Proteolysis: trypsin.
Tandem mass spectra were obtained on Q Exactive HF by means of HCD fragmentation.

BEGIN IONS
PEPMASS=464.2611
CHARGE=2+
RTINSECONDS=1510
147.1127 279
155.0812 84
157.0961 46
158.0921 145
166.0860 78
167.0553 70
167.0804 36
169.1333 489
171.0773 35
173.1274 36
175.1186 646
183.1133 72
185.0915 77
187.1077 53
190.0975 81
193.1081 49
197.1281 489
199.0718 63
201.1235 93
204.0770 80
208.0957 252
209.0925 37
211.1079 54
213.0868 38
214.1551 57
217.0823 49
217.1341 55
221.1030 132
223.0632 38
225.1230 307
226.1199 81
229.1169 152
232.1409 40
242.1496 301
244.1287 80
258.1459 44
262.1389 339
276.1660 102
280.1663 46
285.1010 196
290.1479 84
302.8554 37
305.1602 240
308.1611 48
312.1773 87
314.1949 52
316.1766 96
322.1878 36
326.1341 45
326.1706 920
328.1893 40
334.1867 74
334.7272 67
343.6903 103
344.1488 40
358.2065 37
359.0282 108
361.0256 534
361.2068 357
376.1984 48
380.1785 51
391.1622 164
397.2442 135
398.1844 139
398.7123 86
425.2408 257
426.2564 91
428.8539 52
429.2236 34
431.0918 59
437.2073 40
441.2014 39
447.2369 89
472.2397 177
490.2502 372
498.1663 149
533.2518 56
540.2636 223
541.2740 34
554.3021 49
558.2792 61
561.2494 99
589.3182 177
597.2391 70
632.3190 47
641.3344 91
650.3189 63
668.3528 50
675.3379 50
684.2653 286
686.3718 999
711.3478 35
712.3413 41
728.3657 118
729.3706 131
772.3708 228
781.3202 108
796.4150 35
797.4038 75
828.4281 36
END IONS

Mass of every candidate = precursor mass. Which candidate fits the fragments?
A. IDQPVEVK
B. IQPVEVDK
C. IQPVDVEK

Answer: B (IQPVEVDK). b and y ions that find a matching peak: 2 for A, 8 for B and 6 for C.

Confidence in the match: very high
Fragment ions: 147.1127 -> y1; 262.1389 -> y2; 361.2068 -> y3; 490.2502 -> y4; 589.3182 -> y5; 686.3718 -> y6; 343.6903 -> y6++; 242.1496 -> b2; 244.1287 -> y2-H2O; 472.2397 -> y4-H2O; 796.4150 -> y7-H2O; 797.4038 -> y7-NH3; 398.7123 -> y7-H2O++; 225.1230 -> b2-NH3; 214.1551 -> a2; 308.1611 -> internal PVE-H2O; 326.1706 -> internal PVE; 425.2408 -> internal PVEV; 540.2636 -> internal PVEVD